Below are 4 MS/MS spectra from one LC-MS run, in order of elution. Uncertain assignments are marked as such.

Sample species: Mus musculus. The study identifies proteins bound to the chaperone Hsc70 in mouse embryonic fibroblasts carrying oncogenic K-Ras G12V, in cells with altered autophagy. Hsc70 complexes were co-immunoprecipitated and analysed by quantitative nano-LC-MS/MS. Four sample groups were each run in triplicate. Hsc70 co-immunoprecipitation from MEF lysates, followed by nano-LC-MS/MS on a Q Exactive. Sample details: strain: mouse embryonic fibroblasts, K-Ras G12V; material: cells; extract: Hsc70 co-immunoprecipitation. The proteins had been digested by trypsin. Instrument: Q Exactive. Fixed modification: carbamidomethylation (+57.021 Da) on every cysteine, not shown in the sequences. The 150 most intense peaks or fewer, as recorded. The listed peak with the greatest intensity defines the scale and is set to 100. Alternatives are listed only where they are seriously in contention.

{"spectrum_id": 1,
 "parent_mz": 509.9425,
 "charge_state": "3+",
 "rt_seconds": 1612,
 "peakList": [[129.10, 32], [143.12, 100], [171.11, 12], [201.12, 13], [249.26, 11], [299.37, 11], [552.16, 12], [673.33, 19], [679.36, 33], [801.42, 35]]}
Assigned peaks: 673.33 y7, 801.42 y8, 679.36 y13++, 171.11 b2, 143.12 a2
Best candidate: GIDLTQVKGTGPEGR (possible)

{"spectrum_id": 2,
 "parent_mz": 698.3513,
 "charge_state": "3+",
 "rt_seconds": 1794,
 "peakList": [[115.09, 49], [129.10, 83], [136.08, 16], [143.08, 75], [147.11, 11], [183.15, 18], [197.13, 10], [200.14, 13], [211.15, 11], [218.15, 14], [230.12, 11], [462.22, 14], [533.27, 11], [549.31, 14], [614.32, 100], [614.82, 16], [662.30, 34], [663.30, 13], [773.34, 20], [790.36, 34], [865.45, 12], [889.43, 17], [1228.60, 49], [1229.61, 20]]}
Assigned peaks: 147.11 y1, 218.15 y2, 462.22 y4, 533.27 y5, 662.30 y6, 790.36 y7, 889.43 y8, 1228.60 y11, 143.08 b2, 230.12 b3, 865.45 b9, 129.10 y1-H2O, 200.14 y2-H2O, 773.34 y7-NH3, 115.09 a2, 183.15 internal-PL-CO, 197.13 internal-VP, 211.15 internal-PL, 136.08 imm Y, 663.30 y6 isotope, 1229.61 y11 isotope
Best candidate: AASSYSAKVPLEVQEADEAK (confident)

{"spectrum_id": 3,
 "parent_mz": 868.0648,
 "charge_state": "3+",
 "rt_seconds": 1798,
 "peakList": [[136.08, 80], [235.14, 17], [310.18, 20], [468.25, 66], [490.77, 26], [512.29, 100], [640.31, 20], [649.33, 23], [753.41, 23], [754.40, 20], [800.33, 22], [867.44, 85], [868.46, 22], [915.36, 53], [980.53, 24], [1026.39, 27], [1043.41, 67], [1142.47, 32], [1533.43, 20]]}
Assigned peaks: 310.18 y2, 468.25 y4, 800.33 y7, 915.36 y8, 1043.41 y9, 1142.47 y10, 512.29 b5, 753.41 b8, 980.53 b10, 490.77 b10++, 649.33 b13++, 1026.39 y9-NH3, 136.08 imm Y, 754.40 b8 isotope
Best candidate: ARVANPSGNLTDTYVQDCGDGTYK (probable)

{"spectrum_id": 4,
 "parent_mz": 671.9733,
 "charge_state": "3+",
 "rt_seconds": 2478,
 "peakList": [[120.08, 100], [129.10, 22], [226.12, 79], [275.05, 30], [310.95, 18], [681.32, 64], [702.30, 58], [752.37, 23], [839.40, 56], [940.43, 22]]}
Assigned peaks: 681.32 y6, 752.37 y7, 839.40 y8, 940.43 y9, 702.30 b6, 129.10 y1-H2O, 226.12 b2-H2O, 120.08 imm F
Best candidate: DKDDDLPQFTSAGESFNK (probable)